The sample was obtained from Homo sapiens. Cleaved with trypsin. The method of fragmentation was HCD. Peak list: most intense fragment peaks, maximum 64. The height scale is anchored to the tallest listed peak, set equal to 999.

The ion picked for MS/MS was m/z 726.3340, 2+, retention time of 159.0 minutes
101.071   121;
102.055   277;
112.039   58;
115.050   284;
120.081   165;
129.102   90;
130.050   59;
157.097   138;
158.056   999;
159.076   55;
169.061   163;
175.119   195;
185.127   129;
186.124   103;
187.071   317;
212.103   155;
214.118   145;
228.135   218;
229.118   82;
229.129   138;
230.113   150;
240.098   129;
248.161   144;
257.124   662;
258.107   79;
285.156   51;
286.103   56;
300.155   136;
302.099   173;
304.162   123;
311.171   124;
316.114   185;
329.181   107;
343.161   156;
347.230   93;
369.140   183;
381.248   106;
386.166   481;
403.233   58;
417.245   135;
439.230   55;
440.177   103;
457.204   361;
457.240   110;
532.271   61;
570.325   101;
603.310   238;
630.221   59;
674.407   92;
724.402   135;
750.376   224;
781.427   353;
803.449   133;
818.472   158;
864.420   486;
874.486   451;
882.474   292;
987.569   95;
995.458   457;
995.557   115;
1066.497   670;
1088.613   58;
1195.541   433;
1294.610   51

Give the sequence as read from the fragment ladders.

The 2+ precursor at m/z 726.3340 corresponds to a neutral mass of 1450.653 Da.

y series (read from the C-terminus; start 19.018, water plus a proton):
y1 175.119: +156.101 = R
y2 304.162: +129.043 = E
y3 417.245: +113.083 = L/I
y4 532.271: +115.026 = D
y5 603.310: +71.039 = A
y6 750.376: +147.066 = F
y7 864.420: +114.044 = N
y8 995.458: +131.038 = M
y9 1066.497: +71.039 = A
y10 1195.541: +129.044 = E
y11 1294.610: +99.069 = V
Gap between the last y ion and the whole peptide (MH+): 157.05 = N with the terminal +43.01

Take a proton (1.007) as the start and read the b series from the N-terminus:
b1 158.056: +157.049 = N with the terminal +43.01
b2 257.124: +99.068 = V
b3 386.166: +129.042 = E
b4 457.204: +71.038 = A

The matched peptide reads (carb)-NVEAMNFADIER and has a calculated mass of 1450.651 Da. The steps do not tell L from I, so the letters chosen there are not shown by the ladders.

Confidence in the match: 0.99
Interpreted peaks: 175.119 = y1, 304.162 = y2, 417.245 = y3, 532.271 = y4, 603.310 = y5, 750.376 = y6, 864.420 = y7, 995.458 = y8, 1066.497 = y9, 1195.541 = y10, 1294.610 = y11, 158.056 = b1, 257.124 = b2, 386.166 = b3, 457.204 = b4, 240.098 = b2-17, 369.140 = b3-17, 440.177 = b4-17, 229.129 = a2, 159.076 = int AD-28, 187.071 = int AD, 229.118 = int VE, 300.155 = int VEA, 102.055 = immonium E, 120.081 = immonium F